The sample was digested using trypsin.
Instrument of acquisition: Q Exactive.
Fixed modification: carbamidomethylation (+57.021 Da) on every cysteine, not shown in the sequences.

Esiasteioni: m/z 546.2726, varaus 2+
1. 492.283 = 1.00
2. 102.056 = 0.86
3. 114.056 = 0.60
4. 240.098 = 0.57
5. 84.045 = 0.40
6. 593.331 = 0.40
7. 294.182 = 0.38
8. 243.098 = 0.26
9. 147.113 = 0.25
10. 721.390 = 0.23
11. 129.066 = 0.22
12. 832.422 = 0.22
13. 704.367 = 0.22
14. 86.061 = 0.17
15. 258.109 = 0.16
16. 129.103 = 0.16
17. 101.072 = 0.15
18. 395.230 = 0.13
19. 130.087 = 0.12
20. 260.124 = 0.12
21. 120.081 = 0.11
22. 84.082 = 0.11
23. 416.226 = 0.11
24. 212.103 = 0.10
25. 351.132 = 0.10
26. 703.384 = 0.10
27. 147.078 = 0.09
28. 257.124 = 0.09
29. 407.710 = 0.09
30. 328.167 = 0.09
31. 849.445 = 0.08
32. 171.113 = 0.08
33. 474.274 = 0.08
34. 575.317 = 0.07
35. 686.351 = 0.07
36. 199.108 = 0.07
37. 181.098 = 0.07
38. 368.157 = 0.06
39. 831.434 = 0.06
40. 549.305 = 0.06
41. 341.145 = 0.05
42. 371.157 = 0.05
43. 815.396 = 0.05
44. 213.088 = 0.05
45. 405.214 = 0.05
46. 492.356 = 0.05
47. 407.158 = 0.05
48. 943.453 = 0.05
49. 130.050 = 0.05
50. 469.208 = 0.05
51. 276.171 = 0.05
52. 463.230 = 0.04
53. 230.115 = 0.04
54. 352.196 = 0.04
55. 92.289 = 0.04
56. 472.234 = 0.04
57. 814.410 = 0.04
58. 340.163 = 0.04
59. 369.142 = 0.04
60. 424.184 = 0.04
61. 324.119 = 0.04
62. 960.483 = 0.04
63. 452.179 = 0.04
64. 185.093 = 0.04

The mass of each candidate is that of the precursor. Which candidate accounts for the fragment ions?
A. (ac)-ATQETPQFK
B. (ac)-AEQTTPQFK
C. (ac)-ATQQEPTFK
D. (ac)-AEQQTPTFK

D, peptide (ac)-AEQQTPTFK. Series b and y, matched ions: 3 for A, 7 for B, 5 for C and 10 for D.

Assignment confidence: 0.99
Annotation: 84.05 is immonium E-H2O; 84.08 is immonium K-NH3; 86.06 is a1; 101.07 is immonium Q; 102.06 is immonium E; 114.06 is b1; 120.08 is immonium F; 129.10 is y1-H2O; 130.09 is y1-NH3; 147.11 is y1; 171.11 is internal-TP-CO; 181.10 is internal-TP-H2O; 199.11 is internal-TP; 212.10 is internal-QT-H2O; 230.12 is internal-QT; 240.10 is internal-EQ-H2O; 243.10 is b2; 257.12 is internal-QQ; 258.11 is internal-EQ; 276.17 is y2-H2O; 294.18 is y2; 352.20 is y6-H2O(2+); 371.16 is b3; 395.23 is y3; 416.23 is y7-H2O(2+); 474.27 is y4-H2O; 492.28 is y4; 575.32 is y5-H2O; 593.33 is y5; 703.38 is y6-H2O; 704.37 is y6-NH3; 721.39 is y6; 831.43 is y7-H2O; 832.42 is y7-NH3; 849.45 is y7; 960.48 is y8-H2O